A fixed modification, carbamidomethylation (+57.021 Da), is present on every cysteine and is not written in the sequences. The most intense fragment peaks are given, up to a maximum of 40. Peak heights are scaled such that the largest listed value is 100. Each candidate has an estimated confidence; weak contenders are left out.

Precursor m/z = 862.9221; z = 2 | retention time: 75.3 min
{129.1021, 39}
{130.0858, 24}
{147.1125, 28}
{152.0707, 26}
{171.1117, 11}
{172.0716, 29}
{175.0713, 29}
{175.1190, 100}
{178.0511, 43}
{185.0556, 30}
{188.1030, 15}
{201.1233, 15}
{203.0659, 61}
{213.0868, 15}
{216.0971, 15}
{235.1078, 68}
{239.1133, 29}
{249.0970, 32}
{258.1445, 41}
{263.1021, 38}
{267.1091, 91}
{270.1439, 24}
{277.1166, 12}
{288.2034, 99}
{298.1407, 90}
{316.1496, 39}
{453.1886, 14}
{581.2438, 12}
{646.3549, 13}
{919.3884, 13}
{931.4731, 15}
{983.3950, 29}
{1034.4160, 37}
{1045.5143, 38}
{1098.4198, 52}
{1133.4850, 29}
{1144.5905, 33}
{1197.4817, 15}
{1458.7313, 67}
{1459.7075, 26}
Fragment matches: 175.1190 -> y1, 646.3549 -> y5, 931.4731 -> y8, 1045.5143 -> y9, 1144.5905 -> y10, 1458.7313 -> y12, 267.1091 -> b2, 453.1886 -> b3, 581.2438 -> b4, 249.0970 -> b2-18, 239.1133 -> a2
Possible sequences:
* HEWQVNGLDDIKDR (99%)
Mods: none
Formula: C74H113N23O25
Monoisotopic mass: 1723.8278 Da
Error: +1.1 ppm
Cleavages seen: 7 of 13
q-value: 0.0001
Protein match: Cofilin 2 (CFL2, H0ZNW4)
Protein positions: 133-146
Measured neutral mass: 1723.830 Da
Order taken from the database: H1-E2, G7-D9, D10-D13

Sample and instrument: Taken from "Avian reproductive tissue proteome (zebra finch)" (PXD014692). The biological source of the sample is Taeniopygia guttata. Peptides were generated by digestion with trypsin. For these measurements the instrument was Q Exactive and fragmentation was done by HCD.